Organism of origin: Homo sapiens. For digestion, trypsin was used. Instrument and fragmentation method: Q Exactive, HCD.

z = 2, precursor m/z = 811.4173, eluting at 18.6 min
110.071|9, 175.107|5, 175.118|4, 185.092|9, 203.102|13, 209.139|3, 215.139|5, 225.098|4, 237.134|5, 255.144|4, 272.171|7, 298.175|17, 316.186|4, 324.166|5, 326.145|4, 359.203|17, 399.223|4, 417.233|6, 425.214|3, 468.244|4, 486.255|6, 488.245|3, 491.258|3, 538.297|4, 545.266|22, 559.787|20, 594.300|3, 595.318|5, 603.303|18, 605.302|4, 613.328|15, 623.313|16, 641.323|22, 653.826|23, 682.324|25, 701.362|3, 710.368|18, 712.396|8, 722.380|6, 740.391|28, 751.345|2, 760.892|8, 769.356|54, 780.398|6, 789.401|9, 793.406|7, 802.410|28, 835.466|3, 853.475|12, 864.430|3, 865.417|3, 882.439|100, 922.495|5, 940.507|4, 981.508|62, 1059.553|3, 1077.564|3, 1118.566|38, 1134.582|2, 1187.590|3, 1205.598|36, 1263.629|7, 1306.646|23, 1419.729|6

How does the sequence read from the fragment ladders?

The precursor is at m/z 811.4173, its charge is 2+, and its neutral mass is 1620.820 Da.

With water plus a proton (19.018) as the starting point, the y ladder from the C-terminus reads:
y1 175.118: +156.100 = R
y2 272.171: +97.053 = P
y3 359.203: +87.032 = S
y4 488.245: +129.042 = E
y5 545.266: +57.021 = G
y6 682.324: +137.058 = H
y7 769.356: +87.032 = S
y8 882.439: +113.083 = L/I
y9 981.508: +99.069 = V
y10 1118.566: +137.058 = H
y11 1205.598: +87.032 = S
y12 1306.646: +101.048 = T
y13 1419.729: +113.083 = L/I
Mass difference, last y ion to MH+: 202.10 = perhaps T + T

Beginning at a proton (1.007), read the b ions from the N-terminus:
b2 203.102: +202.095 = a gap that fits A + M, or T + T (order open)
b3 316.186: +113.084 = L/I
b4 417.233: +101.047 = T
b6 641.323: +224.090 = a gap that fits H + S (order open)
b7 740.391: +99.068 = V
b8 853.475: +113.084 = L/I
b9 940.507: +87.032 = S
b10 1077.564: +137.057 = H
b11 1134.582: +57.018 = G
b12 1263.629: +129.047 = E
Whole peptide (MH+, less water) minus the last b ion: 340.19 = a gap (residues unknown)

Reading, N- to C-terminus: (202.095 Da)LTSHVLSHGESPR (unresolved stretches are given as masses). Read L as L or I.

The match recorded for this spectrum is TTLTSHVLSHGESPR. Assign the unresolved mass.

202.095 Da is TT, whose residues add up to 202.095.
Its calculated mass is 1620.822 Da, and the precursor gives 1620.820.

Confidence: 99%
Ions assigned: immonium H at 110.071; a(2) at 175.107; y(1) at 175.118; b(2)-H2O at 185.092; b(2) at 203.102; internal-HV-CO at 209.139; internal-TL at 215.139; internal-SH at 225.098; internal-HV at 237.134; y(2)-NH3 at 255.144; y(2) at 272.171; b(3)-H2O at 298.175; b(3) at 316.186; internal-SHV at 324.166; internal-TSH at 326.145; y(3) at 359.203; b(4)-H2O at 399.223; b(4) at 417.233; internal-TSHV at 425.214; b(5)-H2O at 486.255; y(4) at 488.245; y(9)++ at 491.258; y(5) at 545.266; y(10)++ at 559.787; y(11)-H2O++ at 594.300; y(11)++ at 603.303; a(6) at 613.328; b(6)-H2O at 623.313; b(6) at 641.323; y(12)++ at 653.826; y(6) at 682.324; y(13)-H2O++ at 701.362; y(13)++ at 710.368; a(7) at 712.396; b(7)-H2O at 722.380; b(7) at 740.391; y(7)-H2O at 751.345; y(14)++ at 760.892; y(7) at 769.356; p-H2O++ at 802.410; b(8)-H2O at 835.466; b(8) at 853.475; y(8)-H2O at 864.430; y(8)-NH3 at 865.417; y(8) at 882.439; b(9)-H2O at 922.495; b(9) at 940.507; y(9) at 981.508; b(10)-H2O at 1059.553; b(10) at 1077.564; y(10) at 1118.566; b(11) at 1134.582; y(11)-H2O at 1187.590; y(11) at 1205.598; b(12) at 1263.629; y(12) at 1306.646; y(13) at 1419.729